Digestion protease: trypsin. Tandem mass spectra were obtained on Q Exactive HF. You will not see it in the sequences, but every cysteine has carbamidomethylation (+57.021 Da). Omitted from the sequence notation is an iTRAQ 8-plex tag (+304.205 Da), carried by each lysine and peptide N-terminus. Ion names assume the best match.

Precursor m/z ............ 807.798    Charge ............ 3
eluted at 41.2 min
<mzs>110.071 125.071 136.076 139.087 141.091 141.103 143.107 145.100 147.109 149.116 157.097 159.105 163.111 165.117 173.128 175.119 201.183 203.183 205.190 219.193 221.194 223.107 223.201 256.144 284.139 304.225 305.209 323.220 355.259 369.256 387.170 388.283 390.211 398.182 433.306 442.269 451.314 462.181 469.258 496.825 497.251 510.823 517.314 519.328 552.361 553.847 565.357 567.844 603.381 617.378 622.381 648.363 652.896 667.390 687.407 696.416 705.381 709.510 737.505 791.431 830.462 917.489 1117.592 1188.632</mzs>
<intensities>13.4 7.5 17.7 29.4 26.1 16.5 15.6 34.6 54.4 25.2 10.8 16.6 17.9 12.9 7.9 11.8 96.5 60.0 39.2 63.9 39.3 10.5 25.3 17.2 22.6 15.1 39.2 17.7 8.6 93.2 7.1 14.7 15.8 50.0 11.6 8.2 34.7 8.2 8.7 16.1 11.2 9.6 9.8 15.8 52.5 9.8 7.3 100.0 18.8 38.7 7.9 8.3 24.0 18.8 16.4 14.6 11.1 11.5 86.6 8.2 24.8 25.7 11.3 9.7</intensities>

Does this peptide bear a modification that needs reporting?
Negative.

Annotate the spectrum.
- 451.314: y1
- 552.361: y2
- 667.390: y3
- 830.462: y4
- 917.489: y5
- 1117.592: y7
- 1188.632: y8
- 737.505: b1
- 369.256: b1^2
- 510.823: b3^2
- 567.844: b4^2
- 617.378: b5^2
- 652.896: b6^2
- 696.416: b7^2
- 433.306: y1-H2O
- 687.407: b7-H2O^2
- 709.510: a1
- 398.182: int PWN
- 497.251: int PWNV
- 136.076: Y immonium
- 305.209: tag ion

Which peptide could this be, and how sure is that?
1) KPWNVASLSYDTK: 99%

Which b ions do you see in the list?
b1, b3, b4, b5, b6 and b7.

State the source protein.
Complement component C9 (C9, A0A452ENB6), residues 193 to 205; the same sequence is also encoded elsewhere (other genes: 2).

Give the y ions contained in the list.
y1, y2, y3, y4, y5, y7 and y8.